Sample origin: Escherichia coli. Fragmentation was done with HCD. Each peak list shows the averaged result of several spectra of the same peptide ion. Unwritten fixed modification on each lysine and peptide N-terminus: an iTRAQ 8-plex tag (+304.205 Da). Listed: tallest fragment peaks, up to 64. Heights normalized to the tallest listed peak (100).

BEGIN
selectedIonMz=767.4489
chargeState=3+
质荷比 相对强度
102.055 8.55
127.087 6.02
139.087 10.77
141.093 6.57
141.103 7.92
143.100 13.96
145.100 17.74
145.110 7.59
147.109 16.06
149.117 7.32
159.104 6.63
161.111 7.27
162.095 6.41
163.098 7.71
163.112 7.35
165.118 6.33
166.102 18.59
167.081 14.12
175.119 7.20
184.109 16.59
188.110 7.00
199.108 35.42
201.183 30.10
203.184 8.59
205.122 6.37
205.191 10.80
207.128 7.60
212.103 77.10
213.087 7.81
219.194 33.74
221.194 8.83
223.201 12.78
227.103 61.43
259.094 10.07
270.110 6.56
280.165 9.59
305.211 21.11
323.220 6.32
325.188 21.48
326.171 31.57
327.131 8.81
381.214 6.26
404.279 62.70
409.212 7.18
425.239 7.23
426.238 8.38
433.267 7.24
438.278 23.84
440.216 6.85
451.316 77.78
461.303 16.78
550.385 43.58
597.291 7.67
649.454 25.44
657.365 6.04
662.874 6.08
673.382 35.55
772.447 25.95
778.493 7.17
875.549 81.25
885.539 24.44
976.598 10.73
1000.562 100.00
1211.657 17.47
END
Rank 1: VGPDVLDPNLTPEVVK [near certain, 99%]
Formula: C90[13C]14H174N24[15N]2O31; Monoisotopic mass: 2299.3249 Da; Intensity explained: 70%; Cleavages seen: 13 of 15; Protein: Endonuclease 8 (nei, P50465); Residues whose order the peaks leave open: P3-D4, P8-N9
Peaks accounted for: 451.316 y1 | 550.385 y2 | 649.454 y3 | 778.493 y4 | 875.549 y5 | 438.278 y5^2+ | 976.598 y6 | 404.279 b1 | 461.303 b2 | 673.382 b4 | 772.447 b5 | 885.539 b6 | 1000.562 b7 | 1211.657 b9 | 184.109 int. PN-CO | 199.108 int. TP | 212.103 int. PN | 213.087 int. PD | 227.103 int. PE | 270.110 int. GPD | 325.188 int. PNL | 326.171 int. LDP | 327.131 int. DPN | 425.239 int. PDVL | 426.238 int. PNLT | 440.216 int. LDPN | 102.055 Imm-E | 305.211 cleaved tag